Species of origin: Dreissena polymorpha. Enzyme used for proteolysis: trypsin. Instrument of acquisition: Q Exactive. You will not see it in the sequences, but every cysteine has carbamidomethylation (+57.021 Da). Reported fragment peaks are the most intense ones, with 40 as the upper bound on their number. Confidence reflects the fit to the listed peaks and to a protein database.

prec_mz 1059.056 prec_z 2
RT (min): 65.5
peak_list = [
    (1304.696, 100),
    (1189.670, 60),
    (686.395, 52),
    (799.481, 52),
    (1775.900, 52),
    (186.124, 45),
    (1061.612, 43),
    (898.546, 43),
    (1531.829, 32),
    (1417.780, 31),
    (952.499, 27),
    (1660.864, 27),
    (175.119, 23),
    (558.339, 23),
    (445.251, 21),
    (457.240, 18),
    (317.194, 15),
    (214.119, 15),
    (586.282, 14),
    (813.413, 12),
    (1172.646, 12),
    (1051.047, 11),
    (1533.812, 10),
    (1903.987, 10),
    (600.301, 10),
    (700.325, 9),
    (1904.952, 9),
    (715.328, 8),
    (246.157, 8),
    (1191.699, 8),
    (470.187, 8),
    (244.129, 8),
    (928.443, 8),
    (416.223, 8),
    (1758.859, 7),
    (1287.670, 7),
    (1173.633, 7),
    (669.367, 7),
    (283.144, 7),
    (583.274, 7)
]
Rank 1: NVKDENIDQYVIQLQAAR
Posterior probability: 0.99
Molecular formula: C91H149N27O31 | Calculated monoisotopic mass: 2116.0913 Da | Bond coverage: 16 of 17 | Protein: Ras GTPase-activating-like protein IQGAP1 (DPMN_106592, A0A9D4K591) | Position in protein: 458-475 | Protein's organism: Dreissena polymorpha | Residues whose order the peaks leave open: N1-V2
Matched peaks: y1 = 175.119, y2 = 246.157, y3 = 317.194, y4 = 445.251, y5 = 558.339, y6 = 686.395, y7 = 799.481, y8 = 898.546, y9 = 1061.612, y10 = 1189.670, y11 = 1304.696, y12 = 1417.780, y13 = 1531.829, y14 = 1660.864, y15 = 1775.900, y16 = 1903.987, y16²⁺ = 952.499, b2 = 214.119, b4 = 457.240, b5 = 586.282, b6 = 700.325, b7 = 813.413, b8 = 928.443, y6-NH3 = 669.367, y10-NH3 = 1172.646, y11-NH3 = 1287.670, y15-NH3 = 1758.859, a2 = 186.124, int(KD) = 244.129